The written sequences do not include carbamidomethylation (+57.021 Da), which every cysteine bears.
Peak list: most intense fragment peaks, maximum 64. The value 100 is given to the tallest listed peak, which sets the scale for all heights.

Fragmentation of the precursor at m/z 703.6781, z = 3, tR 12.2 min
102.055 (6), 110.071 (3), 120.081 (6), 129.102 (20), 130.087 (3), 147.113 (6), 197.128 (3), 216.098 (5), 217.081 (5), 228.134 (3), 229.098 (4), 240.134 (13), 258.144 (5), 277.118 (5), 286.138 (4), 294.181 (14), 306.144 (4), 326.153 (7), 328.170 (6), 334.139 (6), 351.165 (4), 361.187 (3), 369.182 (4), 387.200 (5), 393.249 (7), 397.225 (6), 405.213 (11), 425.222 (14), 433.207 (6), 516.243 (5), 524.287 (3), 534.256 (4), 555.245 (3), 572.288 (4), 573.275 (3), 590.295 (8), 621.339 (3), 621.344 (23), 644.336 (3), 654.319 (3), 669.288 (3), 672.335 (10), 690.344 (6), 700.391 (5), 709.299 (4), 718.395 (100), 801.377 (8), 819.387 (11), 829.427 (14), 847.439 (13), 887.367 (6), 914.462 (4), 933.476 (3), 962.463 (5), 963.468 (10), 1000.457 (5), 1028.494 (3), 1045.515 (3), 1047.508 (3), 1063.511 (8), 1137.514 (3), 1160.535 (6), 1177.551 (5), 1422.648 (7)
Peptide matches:
1. EKFEGVELNTDEPPMVFK, 0.99
Mods: none; Elemental formula: C95H145N21O31S; Monoisotopic mass: 2108.0136 Da; Precursor mass error: -0.5 ppm; Backbone bonds with an ion: 15 of 17; Observed mass: 2108.012 Da; Residues whose order the peaks leave open: E1-K2, G5-V6
Fragment ions: a1 (102.055) | immonium F (120.081) | y1-H2O (129.102) | y1-NH3 (130.087) | y1 (147.113) | y3^2 (197.128) | internal NT (216.098) | internal TD (217.081) | internal LN (228.134) | b2-H2O (240.134) | b2 (258.144) | internal FE (277.118) | internal EGV (286.138) | y2 (294.181) | internal PPM (326.153) | internal PMV (328.170) | internal FEG (334.139) | b3-H2O (387.200) | y3 (393.249) | b3 (405.213) | internal PPMV (425.222) | internal FEGV (433.207) | b4-H2O (516.243) | y4 (524.287) | b4 (534.256) | internal PPMVF (572.288) | y5 (621.344) | b6-H2O (672.335) | b6 (690.344) | y6 (718.395) | b7-H2O (801.377) | b7 (819.387) | y7-H2O (829.427) | y7 (847.439) | b8-H2O (914.462) | y8 (962.463) | b9-H2O (1028.494) | y9 (1063.511) | y10-NH3 (1160.535) | y10 (1177.551)

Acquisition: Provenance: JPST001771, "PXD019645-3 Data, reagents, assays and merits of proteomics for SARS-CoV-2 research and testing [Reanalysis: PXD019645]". The sample: material: cells. Digestion of the proteins employed trypsin. Measured on Orbitrap Fusion Lumos.